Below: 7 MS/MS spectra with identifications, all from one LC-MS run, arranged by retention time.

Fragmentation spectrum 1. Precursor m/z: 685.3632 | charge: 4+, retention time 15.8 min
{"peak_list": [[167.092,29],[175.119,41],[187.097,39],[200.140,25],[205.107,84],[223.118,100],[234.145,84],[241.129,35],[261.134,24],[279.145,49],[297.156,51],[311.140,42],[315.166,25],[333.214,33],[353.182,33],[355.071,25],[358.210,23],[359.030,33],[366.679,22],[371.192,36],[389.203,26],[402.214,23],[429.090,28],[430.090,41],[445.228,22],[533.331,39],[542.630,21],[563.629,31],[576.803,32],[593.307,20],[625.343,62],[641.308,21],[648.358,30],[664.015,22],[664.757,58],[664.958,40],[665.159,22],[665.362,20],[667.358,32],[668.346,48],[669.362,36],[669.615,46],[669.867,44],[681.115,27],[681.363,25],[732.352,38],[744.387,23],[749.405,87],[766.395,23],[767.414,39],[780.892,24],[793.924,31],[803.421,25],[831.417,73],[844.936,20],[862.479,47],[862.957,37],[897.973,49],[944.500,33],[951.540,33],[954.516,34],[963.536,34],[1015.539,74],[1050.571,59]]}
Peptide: NIRNM[Oxidation]SVIAHVDHGKSTLTDSLVSK
Reliability: very strong
Chemical formula: C115H196N36O39S; Matched intensity: 50%; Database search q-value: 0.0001; Source protein: Eukaryotic translation elongation factor 2 (eEF2, P13060); Position in protein: 18-42; Observed mass: 2737.424 Da
Peak assignments: 234.145 y(2); 333.214 y(3); 533.331 y(5); 648.358 y(6); 749.405 y(7); 963.536 y(9); 1050.571 y(10); 744.387 y(14)++; 793.924 y(15)++; 897.973 y(17)++; 954.516 y(18)++; 732.352 b(6); 366.679 b(6)++; 831.417 b(7); 944.500 b(8); 1015.539 b(9); 576.803 b(10)++; 780.892 b(14)++; 844.936 b(15)++; 563.629 b(15)+++; 664.015 b(18)+++; 241.129 b(4)-NH3++; 668.346 b(6)-CH4SO; 767.414 b(7)-CH4SO; 951.540 b(9)-CH4SO; 200.140 a(2); 803.421 a(7); 669.362 p-CH4SO++++; 669.615 p-CH4SO++++ iso1; 669.867 p-CH4SO++++ iso2

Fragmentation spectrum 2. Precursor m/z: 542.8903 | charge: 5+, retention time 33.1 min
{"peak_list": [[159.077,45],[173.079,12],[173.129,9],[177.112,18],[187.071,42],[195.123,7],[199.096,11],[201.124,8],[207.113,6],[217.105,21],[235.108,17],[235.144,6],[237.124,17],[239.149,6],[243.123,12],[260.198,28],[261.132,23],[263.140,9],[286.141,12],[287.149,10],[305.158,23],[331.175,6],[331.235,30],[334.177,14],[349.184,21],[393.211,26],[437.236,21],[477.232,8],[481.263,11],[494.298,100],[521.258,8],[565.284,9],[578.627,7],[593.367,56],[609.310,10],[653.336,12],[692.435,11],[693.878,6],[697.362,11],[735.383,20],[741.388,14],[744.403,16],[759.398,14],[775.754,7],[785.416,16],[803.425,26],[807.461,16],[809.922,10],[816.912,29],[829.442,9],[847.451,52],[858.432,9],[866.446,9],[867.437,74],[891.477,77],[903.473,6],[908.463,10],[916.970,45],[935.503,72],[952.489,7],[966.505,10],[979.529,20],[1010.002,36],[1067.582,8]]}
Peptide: DAVTYTEHAKRKTVTAMDVVYALK
Reliability: strong
Chemical formula: C120H196N32O37S; Matched intensity: 31%; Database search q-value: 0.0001; Source protein: Histone H4 (His4, P84040); Position in protein: 69-92; Observed mass: 2709.415 Da
Peak assignments: 260.198 y(2); 331.235 y(3); 494.298 y(4); 593.367 y(5); 692.435 y(6); 807.461 y(7); 187.071 b(2); 286.141 b(3); 952.489 b(17)++; 1010.002 b(18)++; 159.077 a(2); 334.177 VYA internal; 477.232 DVVY internal

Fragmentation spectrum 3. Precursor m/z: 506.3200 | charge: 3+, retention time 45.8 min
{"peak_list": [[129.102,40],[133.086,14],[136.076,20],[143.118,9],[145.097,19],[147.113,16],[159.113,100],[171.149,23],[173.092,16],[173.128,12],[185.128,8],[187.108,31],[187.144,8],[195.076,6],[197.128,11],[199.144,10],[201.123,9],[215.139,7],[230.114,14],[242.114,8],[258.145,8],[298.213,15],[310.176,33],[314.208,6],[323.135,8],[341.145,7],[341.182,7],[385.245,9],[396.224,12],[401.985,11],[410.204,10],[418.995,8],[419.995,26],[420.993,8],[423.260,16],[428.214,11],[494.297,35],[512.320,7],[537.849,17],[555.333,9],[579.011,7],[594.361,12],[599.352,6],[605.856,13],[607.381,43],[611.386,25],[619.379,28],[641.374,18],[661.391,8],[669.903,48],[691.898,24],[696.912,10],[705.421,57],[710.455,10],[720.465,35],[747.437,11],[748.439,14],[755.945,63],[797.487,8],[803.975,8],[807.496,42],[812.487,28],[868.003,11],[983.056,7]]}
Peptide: VVKVANVSLLALYK
Reliability: very strong
Chemical formula: C72H125N17O18; Matched intensity: 34%; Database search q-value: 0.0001; Source protein: Small ribosomal subunit protein uS12 (RpS23, Q8T3U2); Position in protein: 122-135; Observed mass: 1515.938 Da
Peak assignments: 147.113 y(1); 310.176 y(2); 423.260 y(3); 494.297 y(4); 607.381 y(5); 720.465 y(6); 807.496 y(7); 199.144 b(2); 611.386 b(6); 710.455 b(7); 797.487 b(8); 129.102 y(1)-H2O; 594.361 b(6)-NH3; 171.149 a(2); 298.213 LLA internal; 314.208 SLL internal; 385.245 SLLA internal; 136.076 Y immonium

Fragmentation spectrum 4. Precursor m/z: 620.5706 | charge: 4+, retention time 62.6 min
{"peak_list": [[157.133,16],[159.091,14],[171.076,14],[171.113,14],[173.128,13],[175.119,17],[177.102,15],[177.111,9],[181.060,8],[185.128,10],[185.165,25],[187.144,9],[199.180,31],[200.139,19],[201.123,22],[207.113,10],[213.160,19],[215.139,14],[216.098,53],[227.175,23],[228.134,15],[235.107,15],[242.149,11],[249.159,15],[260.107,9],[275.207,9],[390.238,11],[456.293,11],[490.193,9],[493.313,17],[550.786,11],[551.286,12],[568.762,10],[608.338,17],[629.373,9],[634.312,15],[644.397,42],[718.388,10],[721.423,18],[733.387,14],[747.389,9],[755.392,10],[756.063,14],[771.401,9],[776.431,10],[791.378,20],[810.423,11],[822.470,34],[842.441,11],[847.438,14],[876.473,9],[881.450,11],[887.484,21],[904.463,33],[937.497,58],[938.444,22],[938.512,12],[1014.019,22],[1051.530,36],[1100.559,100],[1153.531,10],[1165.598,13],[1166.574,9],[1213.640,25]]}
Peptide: TNFGGGRSTGFALIYDTLDFAKK
Reliability: strong
Chemical formula: C113H171N29O34; Matched intensity: 34%; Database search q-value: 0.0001; Source protein: 40S ribosomal protein S24 (RpS24, Q9W229); Position in protein: 63-85; Observed mass: 2478.253 Da
Peak assignments: 275.207 y(2); 493.313 y(4); 608.338 y(5); 721.423 y(6); 822.470 y(7); 937.497 y(8); 1100.559 y(9); 550.786 y(9)++; 1213.640 y(10); 755.392 y(21)+++; 216.098 b(2); 1153.531 b(12); 568.762 b(12)-NH3++; 390.238 LIY internal; 551.286 y(9)++ iso1

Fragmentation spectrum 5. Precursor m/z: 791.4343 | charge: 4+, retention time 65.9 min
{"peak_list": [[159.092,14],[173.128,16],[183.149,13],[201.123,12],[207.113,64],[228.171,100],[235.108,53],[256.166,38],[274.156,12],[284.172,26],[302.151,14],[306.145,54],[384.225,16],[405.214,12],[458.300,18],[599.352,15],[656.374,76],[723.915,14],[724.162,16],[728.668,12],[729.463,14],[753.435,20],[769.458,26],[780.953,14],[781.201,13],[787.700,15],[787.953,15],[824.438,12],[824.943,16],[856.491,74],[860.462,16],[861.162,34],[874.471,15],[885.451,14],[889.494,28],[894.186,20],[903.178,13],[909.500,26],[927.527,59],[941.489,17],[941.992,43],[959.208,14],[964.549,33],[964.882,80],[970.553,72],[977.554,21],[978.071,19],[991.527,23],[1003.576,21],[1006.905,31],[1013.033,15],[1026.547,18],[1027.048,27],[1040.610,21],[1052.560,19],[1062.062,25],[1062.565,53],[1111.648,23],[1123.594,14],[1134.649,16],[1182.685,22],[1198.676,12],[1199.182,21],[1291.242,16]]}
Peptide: AYAVTGQTYSRKVDVEIVAALASLGTTIHK
Reliability: strong
Chemical formula: C141H232N38O44; Matched intensity: 42%; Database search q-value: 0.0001; Source protein: Adenylosuccinate lyase (Adsl, Q95SP9); Position in protein: 230-259; Observed mass: 3161.708 Da
Peak assignments: 284.172 y(2); 599.352 y(5); 656.374 y(6); 769.458 y(7); 856.491 y(8); 927.527 y(9); 1040.610 y(10); 1111.648 y(11); 1182.685 y(12); 235.108 b(2); 306.145 b(3); 405.214 b(4); 941.489 b(17)++; 1026.547 b(19)++; 1062.062 b(20)++; 753.435 y(15)-H2O++; 207.113 a(2); 256.166 AAL internal; 1027.048 b(19)++ iso1; 1062.565 b(20)++ iso1

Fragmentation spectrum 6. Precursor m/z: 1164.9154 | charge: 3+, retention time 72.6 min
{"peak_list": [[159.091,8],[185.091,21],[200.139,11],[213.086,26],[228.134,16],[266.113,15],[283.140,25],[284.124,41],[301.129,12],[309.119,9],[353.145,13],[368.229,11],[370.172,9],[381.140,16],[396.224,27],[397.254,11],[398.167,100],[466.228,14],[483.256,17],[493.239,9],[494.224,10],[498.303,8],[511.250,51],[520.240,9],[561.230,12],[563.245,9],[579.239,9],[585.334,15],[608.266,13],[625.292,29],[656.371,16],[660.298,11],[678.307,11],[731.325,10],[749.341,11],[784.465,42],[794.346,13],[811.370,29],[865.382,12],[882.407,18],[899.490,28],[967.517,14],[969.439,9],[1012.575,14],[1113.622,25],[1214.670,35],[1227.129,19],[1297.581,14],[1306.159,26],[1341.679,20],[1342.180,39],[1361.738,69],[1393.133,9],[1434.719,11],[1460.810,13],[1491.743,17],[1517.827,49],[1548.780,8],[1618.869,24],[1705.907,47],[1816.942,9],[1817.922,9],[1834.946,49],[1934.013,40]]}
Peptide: DPANINWASAGAEYVVESTGVFTTIDKASTHLK
Reliability: very strong
Chemical formula: C155H238N40O52; Matched intensity: 89%; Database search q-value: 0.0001; Source protein: Glyceraldehyde-3-phosphate dehydrogenase 1 (Gapdh1, P07486); Position in protein: 78-110; Observed mass: 3491.724 Da
Peak assignments: 397.254 y(3); 498.303 y(4); 585.334 y(5); 656.371 y(6); 784.465 y(7); 899.490 y(8); 1012.575 y(9); 1113.622 y(10); 1214.670 y(11); 1361.738 y(12); 1460.810 y(13); 1517.827 y(14); 1618.869 y(15); 1705.907 y(16); 1834.946 y(17); 1934.013 y(18); 967.517 y(18)++; 1227.129 y(23)++; 1306.159 y(25)++; 1341.679 y(26)++; 1434.719 y(27)++; 1491.743 y(28)++; 213.086 b(2); 284.124 b(3); 398.167 b(4); 511.250 b(5); 625.292 b(6); 811.370 b(7); 882.407 b(8); 969.439 b(9); 1297.581 b(13); 1816.942 y(17)-H2O; 1817.922 y(17)-NH3; 266.113 b(3)-H2O; 381.140 b(4)-NH3; 493.239 b(5)-H2O; 494.224 b(5)-NH3; 608.266 b(6)-NH3; 794.346 b(7)-NH3; 865.382 b(8)-NH3; 185.091 a(2); 370.172 a(4); 483.256 a(5); 200.139 KA internal; 228.134 NI internal; 283.140 PAN internal; 301.129 NW internal; 396.224 PANI internal; 159.091 W immonium; 1342.180 y(26)++ iso1

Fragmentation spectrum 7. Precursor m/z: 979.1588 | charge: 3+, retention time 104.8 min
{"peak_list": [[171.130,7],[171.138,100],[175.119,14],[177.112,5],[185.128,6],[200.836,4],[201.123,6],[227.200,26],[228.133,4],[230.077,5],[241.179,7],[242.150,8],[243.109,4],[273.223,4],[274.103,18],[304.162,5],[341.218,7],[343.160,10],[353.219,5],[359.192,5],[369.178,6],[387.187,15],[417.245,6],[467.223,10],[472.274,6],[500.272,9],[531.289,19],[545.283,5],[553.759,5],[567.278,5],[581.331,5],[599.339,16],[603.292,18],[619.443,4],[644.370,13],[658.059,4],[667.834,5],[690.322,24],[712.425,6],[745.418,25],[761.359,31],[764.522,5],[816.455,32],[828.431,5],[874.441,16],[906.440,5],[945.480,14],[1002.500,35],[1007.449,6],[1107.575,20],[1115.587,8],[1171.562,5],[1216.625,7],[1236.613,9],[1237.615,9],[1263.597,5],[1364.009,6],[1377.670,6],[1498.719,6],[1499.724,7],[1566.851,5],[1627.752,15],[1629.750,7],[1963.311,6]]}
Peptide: NDLNSSTQFVVGLALC[Carbamidomethyl]TLGAIASPEMAR
Reliability: strong
Chemical formula: C125H207N35O42S2; Matched intensity: 29%; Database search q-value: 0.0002; Source protein: AP-1 complex subunit gamma (AP-1gamma, Q7KVR8); Position in protein: 150-177; Observed mass: 2934.455 Da
Peak assignments: 175.119 y(1); 603.292 y(5); 690.322 y(6); 761.359 y(7); 874.441 y(8); 945.480 y(9); 1002.500 y(10); 1115.587 y(11); 1216.625 y(12); 230.077 b(2); 343.160 b(3); 1007.449 b(9); 828.431 y(16)-H2O++; 242.150 GLA internal; 341.218 VGLA internal

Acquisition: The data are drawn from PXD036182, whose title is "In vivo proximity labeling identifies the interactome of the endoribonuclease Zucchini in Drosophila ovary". Sample origin: Drosophila melanogaster. Peptides were generated by digestion with trypsin. Acquisition details: instrument Orbitrap Eclipse, fragmentation HCD.